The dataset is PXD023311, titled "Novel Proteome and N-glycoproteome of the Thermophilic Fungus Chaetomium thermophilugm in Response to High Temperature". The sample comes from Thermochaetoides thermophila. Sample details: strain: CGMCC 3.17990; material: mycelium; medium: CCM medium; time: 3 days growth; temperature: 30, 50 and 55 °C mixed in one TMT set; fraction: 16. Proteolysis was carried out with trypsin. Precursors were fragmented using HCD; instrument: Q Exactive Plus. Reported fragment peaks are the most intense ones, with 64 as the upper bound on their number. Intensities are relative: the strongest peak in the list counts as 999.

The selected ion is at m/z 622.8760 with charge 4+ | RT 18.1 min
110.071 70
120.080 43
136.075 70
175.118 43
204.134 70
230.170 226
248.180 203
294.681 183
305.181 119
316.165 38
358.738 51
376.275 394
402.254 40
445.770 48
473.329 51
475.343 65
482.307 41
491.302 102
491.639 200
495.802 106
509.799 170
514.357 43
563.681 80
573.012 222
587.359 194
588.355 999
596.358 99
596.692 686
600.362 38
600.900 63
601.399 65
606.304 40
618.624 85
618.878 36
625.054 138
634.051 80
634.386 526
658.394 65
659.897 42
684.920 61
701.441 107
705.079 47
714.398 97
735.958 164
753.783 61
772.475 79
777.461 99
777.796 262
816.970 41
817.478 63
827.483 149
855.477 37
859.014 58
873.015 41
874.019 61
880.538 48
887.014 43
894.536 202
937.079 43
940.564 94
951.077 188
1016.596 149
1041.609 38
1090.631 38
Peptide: (+229.16)-K(+229.16)ESSQPK(+229.16)PFAIPDK(+229.16)
Reliability: confident, 99%
Modifications: a TMT 6/10/11-plex tag on the N-terminus, a TMT 6/10/11-plex tag on K1, a TMT 6/10/11-plex tag on K7 and a TMT 6/10/11-plex tag on K14
Molecular formula: C103[13C]16H194N22[15N]4O30
Precursor mass error: -5.0 ppm
Intensity explained: 63%
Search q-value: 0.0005
Neutral mass: 2487.475 Da
Order not shown by the fragments: K1-E2, P6-K7, P8-F9
Fragment assignments:
110.071 70 none
120.080 43 immonium F
136.075 70 none
175.118 43 none
204.134 70 none
230.170 226 intact tag
248.180 203 none
294.681 183 y3++
305.181 119 none
316.165 38 int. PFA
358.738 51 b2++
376.275 394 y1+
402.254 40 b3++
445.770 48 b4++
473.329 51 none
475.343 65 none
482.307 41 none
491.302 102 y2+
491.639 200 b7+++
495.802 106 none
509.799 170 b5++
514.357 43 none
563.681 80 none
573.012 222 b9+++
587.359 194 none
588.355 999 y3+
596.358 99 none
596.692 686 b10+++
600.362 38 none
600.900 63 none
601.399 65 none
606.304 40 none
618.624 85 prec-NH3++++
618.878 36 prec-NH3++++ isotope
625.054 138 none
634.051 80 none
634.386 526 b11+++
658.394 65 none
659.897 42 none
684.920 61 none
701.441 107 y4+
705.079 47 b13+++
714.398 97 none
735.958 164 y9++
753.783 61 none
772.475 79 y5+
777.461 99 none
777.796 262 none
816.970 41 none
817.478 63 none
827.483 149 none
855.477 37 none
859.014 58 b9++
873.015 41 none
874.019 61 none
880.538 48 none
887.014 43 y12++
894.536 202 b10++
937.079 43 none
940.564 94 none
951.077 188 b11++
1016.596 149 y7+
1041.609 38 none
1090.631 38 none